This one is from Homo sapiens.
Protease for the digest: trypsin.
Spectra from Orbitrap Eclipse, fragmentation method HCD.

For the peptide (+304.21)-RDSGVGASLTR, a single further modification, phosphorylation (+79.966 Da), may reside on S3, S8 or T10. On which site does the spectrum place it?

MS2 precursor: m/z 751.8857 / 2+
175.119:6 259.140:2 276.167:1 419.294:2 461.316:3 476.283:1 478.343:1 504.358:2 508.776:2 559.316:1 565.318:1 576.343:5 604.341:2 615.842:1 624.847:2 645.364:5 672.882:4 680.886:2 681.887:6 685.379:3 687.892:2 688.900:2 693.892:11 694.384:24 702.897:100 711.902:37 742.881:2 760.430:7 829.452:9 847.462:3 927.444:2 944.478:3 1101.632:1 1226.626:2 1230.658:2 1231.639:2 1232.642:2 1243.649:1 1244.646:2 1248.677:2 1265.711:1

For y4 at 476.283, y6 at 604.341 and y8 at 760.430, S3 gives a match and placement on S8 gives none. It is S3, and not T10, that fits y2 at 276.167, y6 at 604.341 and y8 at 760.430. (+304.21)-RDS(+79.97)GVGASLTR, modified at S3.

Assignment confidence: confident, 99%
Explained peaks: precursor-98(2+) 702.897 | y9-98 829.452 | y8 760.430 | y1 175.119 | b2 576.343 | b3-98 645.364 | y10-98 944.478 | b1 461.316 | y6 604.341 | precursor-18(2+) 742.881 | b8-98(2+) 508.776 | y2-17 259.140 | b10-98(2+) 615.842 | b9-98(2+) 565.318 | b2-17 559.316 | y2 276.167 | y4 476.283